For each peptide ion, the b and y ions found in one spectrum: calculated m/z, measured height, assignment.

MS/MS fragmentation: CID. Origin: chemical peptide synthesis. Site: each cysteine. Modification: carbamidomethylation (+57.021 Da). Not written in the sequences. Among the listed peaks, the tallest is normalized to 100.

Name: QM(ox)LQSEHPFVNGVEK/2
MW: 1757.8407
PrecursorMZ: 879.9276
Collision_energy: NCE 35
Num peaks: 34
276.101 2 b2+
276.155 2 y2+
375.224 2 y3+
389.185 4 b3+
432.245 9 y4+
445.243 1 y8++
484.219 1 b8++
517.244 3 b4+
546.288 20 y5+
578.293 1 y10++
604.276 1 b5+
607.287 1 b10++
645.357 13 y6+
664.309 3 b11++
685.839 2 y12++
692.819 2 b12++
733.319 19 b6+
742.354 16 b13++
742.381 16 y13++
792.425 9 y7+
806.875 20 b14++
889.478 100 y8+
1026.537 46 y9+
1114.499 4 b9+
1155.579 14 y10+
1213.567 10 b10+
1242.611 31 y11+
1327.610 4 b11+
1370.670 5 y12+
1384.631 1 b12+
1483.700 15 b13+
1483.754 15 y13+
1612.742 1 b14+
1630.789 1 y14+

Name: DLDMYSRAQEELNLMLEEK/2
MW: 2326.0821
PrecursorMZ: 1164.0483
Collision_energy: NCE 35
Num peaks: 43
344.145 2 b3+
405.198 5 y3+
475.186 3 b4+
518.282 18 y4+
540.743 2 b9++
559.792 5 y9++
605.264 4 b10++
624.313 3 y10++
638.249 3 b5+
649.323 21 y5+
669.785 9 b11++
688.342 5 y11++
726.327 7 b12++
762.407 16 y6+
783.349 7 b13++
801.911 5 y13++
839.891 66 b14++
845.427 12 y14++
876.450 32 y7+
881.382 18 b7+
905.411 12 b15++
926.959 7 y15++
952.419 18 b8+
961.953 6 b16++
989.534 22 y8+
1026.474 5 b17++
1049.993 28 y17++
1080.478 34 b9+
1090.996 15 b18++
1106.535 100 y18++
1118.576 29 y9+
1209.521 32 b10+
1247.619 13 y10+
1338.563 41 b11+
1375.677 9 y11+
1446.714 15 y12+
1451.647 36 b12+
1565.690 31 b13+
1602.816 1 y13+
1678.774 40 b14+
1689.848 7 y14+
1809.815 35 b15+
1922.899 23 b16+

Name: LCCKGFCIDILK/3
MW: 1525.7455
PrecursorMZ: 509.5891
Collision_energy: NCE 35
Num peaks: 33
147.113 1 y1+
187.144 1 y3++
260.197 2 y2+
274.122 10 b2+
281.627 1 b4++
301.200 1 y5++
310.138 1 b5++
373.281 7 y3+
381.215 3 y6++
383.672 1 b6++
434.153 1 b3+
454.749 1 y7++
463.688 2 b7++
488.308 5 y4+
520.230 1 b8++
547.307 3 y9++
562.248 1 b4+
577.743 11 b9++
601.392 8 y5+
619.269 3 b5+
627.323 100 y10++
634.285 5 b10++
690.827 1 b11++
707.338 75 y11++
761.423 6 y6+
766.337 2 b6+
908.491 1 y7+
926.368 1 b7+
965.512 4 y8+
1039.452 1 b8+
1093.607 1 y9+
1154.479 1 b9+
1267.563 1 b10+

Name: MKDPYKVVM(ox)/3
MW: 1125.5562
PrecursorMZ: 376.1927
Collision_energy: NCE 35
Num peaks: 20
166.053 40 y1+
188.088 3 b3++
260.143 21 b2+
265.122 11 y2+
318.147 14 b5++
328.178 3 y5++
364.190 11 y3+
382.194 2 b6++
431.728 19 b7++
434.218 19 y7++
472.222 5 b4+
481.262 92 b8++
492.285 55 y4+
498.265 100 y8++
635.286 4 b5+
655.348 9 y5+
752.401 4 y6+
763.381 2 b6+
862.449 1 b7+
867.428 2 y7+

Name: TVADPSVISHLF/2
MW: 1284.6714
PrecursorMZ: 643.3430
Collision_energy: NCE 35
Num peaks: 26
201.123 18 b2+
272.160 6 b3+
279.170 6 y2+
358.211 1 y6++
387.187 26 b4+
401.727 1 y7++
416.229 6 y3+
450.253 36 y8++
484.240 6 b5+
503.261 28 y4+
504.261 52 b10++
507.766 3 y9++
543.285 16 y10++
560.803 100 b11++
571.272 19 b6+
616.345 23 y5+
670.341 19 b7+
715.414 5 y6+
783.425 14 b8+
870.457 7 b9+
899.499 66 y8+
1007.516 10 b10+
1014.525 22 y9+
1085.563 86 y10+
1120.600 10 b11+
1184.631 1 y11+

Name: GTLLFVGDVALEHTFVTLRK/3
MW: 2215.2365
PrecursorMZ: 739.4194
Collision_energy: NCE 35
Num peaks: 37
272.160 3 b3+
303.214 1 y2+
308.711 1 y5++
382.245 1 y6++
385.245 4 b4+
416.298 1 y3+
432.769 1 y7++
501.298 1 y8++
517.346 1 y4+
532.313 4 b5+
616.414 1 y5+
622.362 4 y10++
631.381 7 b6+
657.880 3 y11++
676.864 1 b13++
688.403 1 b7+
707.414 5 y12++
727.388 1 b14++
763.482 1 y6+
764.928 10 y13++
793.438 70 y14++
800.922 1 b15++
803.430 2 b8+
850.456 1 b16++
864.530 1 y7+
900.980 1 b17++
902.498 1 b9+
916.507 100 y16++
957.522 1 b18++
973.535 30 b10+
1001.589 1 y8+
1035.573 1 b19++
1086.619 1 b11+
1130.632 1 y9+
1243.716 1 y10+
1314.753 1 y11+
1413.821 1 y12+

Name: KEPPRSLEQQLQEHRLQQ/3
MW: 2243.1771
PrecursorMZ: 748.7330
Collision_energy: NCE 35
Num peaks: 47
258.145 2 b2+
275.135 1 y2+
341.193 1 y5++
355.198 1 b3+
388.219 1 y3+
404.737 1 b7++
405.714 1 y6++
452.250 1 b4+
469.259 3 b8++
526.286 2 y8++
533.288 2 b9++
544.320 5 y4+
590.315 1 y9++
597.317 4 b10++
608.352 2 b5+
653.859 7 b11++
654.344 7 y10++
681.379 10 y5+
695.383 1 b6+
717.889 6 b12++
775.408 1 y12++
782.410 6 b13++
808.468 2 b7+
810.422 8 y6+
818.924 1 y13++
850.939 5 b14++
896.974 1 y14++
928.990 7 b15++
937.510 6 b8+
938.480 11 y7+
945.501 5 y15++
985.532 27 b16++
994.027 100 y16++
1049.561 21 b17++
1051.564 4 y8+
1058.548 14 y17++
1065.569 2 b9+
1179.623 1 y9+
1193.627 1 b10+
1306.711 2 b11+
1307.682 2 y10+
1434.770 1 b12+
1436.724 1 y11+
1549.808 1 y12+
1563.812 1 b13+
1636.840 1 y13+
1700.871 1 b14+

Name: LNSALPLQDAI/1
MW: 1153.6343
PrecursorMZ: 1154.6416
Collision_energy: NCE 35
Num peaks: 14
386.203 1 b4+
446.225 2 y4+
499.287 1 b5+
559.309 1 y5+
596.340 1 b6+
656.361 100 y6+
709.424 3 b7+
769.445 15 y7+
837.483 8 b8+
840.483 3 y8+
927.515 3 y9+
952.510 7 b9+
1023.547 16 b10+
1041.557 2 y10+

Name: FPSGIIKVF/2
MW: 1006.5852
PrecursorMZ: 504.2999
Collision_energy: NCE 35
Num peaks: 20
166.086 11 y1+
245.128 25 b2+
253.670 1 y4++
265.155 12 y2+
310.213 2 y5++
332.160 5 b3+
372.226 3 b7++
382.239 4 y7++
389.182 2 b4+
393.250 10 y3+
421.760 30 b8++
430.766 100 y8++
506.334 1 y4+
615.350 12 b6+
619.418 5 y5+
676.439 14 y6+
743.445 22 b7+
763.471 45 y7+
842.513 17 b8+
860.524 7 y8+

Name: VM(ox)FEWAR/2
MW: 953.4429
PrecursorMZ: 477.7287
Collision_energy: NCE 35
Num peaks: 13
175.119 2 y1+
246.156 4 y2+
247.111 16 b2+
281.143 1 y4++
394.180 5 b3+
428.195 13 y6++
432.235 9 y3+
523.222 4 b4+
561.278 11 y4+
708.346 100 y5+
709.301 26 b5+
780.339 2 b6+
855.382 5 y6+

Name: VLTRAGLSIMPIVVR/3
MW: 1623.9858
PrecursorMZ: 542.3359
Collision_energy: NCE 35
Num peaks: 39
175.119 1 y1+
187.132 1 y3++
213.160 2 b2+
271.176 1 b5++
274.187 1 y2+
292.200 28 y5++
299.687 1 b6++
314.207 2 b3+
356.229 1 b7++
357.720 15 y6++
373.256 6 y3+
399.745 4 b8++
414.262 3 y7++
456.287 25 b9++
457.778 4 y8++
470.309 1 b4+
486.340 6 y4+
514.320 9 y9++
521.807 56 b10++
578.350 1 y11++
583.393 100 y5+
598.367 1 b6+
626.876 1 b12++
656.400 6 y12++
676.410 2 b13++
706.924 17 y13++
711.451 3 b7+
714.433 18 y6+
725.944 1 b14++
763.466 2 y14++
798.483 5 b8+
827.517 2 y7+
911.567 21 b9+
914.549 1 y8+
1027.633 1 y9+
1042.608 9 b10+
1139.661 1 b11+
1252.745 1 b12+
1351.813 1 b13+